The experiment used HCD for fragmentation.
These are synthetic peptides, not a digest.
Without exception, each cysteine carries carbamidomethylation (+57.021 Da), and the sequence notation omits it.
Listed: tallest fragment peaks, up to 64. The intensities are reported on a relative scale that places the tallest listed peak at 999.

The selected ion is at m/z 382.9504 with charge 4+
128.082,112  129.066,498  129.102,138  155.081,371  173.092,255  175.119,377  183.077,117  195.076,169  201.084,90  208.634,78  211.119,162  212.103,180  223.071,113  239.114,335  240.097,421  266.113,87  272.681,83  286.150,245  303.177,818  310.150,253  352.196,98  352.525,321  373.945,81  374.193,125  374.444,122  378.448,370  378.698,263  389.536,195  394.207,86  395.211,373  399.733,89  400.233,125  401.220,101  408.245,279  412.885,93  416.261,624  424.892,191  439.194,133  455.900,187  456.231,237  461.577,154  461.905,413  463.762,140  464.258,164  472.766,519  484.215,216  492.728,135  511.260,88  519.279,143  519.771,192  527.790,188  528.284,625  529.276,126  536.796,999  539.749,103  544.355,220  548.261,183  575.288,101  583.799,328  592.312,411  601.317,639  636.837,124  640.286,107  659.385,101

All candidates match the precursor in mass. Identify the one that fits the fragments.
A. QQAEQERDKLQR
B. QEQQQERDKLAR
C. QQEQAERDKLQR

Option A: QQAEQERDKLQR. Totals of matched b and y ions: 13 for A, 1 for B and 11 for C.

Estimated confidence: 99%
Annotation: y1 175.119; y3^2 208.634; b2-H2O 239.114; b2-NH3 240.097; y4^2 272.681; y2-NH3 286.150; y2 303.177; b3-H2O 310.150; prec-H2O^4 378.448; prec-NH3^4 378.698; y6-NH3^2 399.733; int RDK 400.233; y6^2 408.245; y3 416.261; y10^3 424.892; b4-H2O 439.194; y7-H2O^2 463.762; y7-NH3^2 464.258; y7^2 472.766; b8-H2O^2 484.215; y8-H2O^2 527.790; y8-NH3^2 528.284; int ERDK 529.276; y8^2 536.796; y4 544.355; b9-H2O^2 548.261; y9-H2O^2 592.312; y9^2 601.317; y10^2 636.837; y5 659.385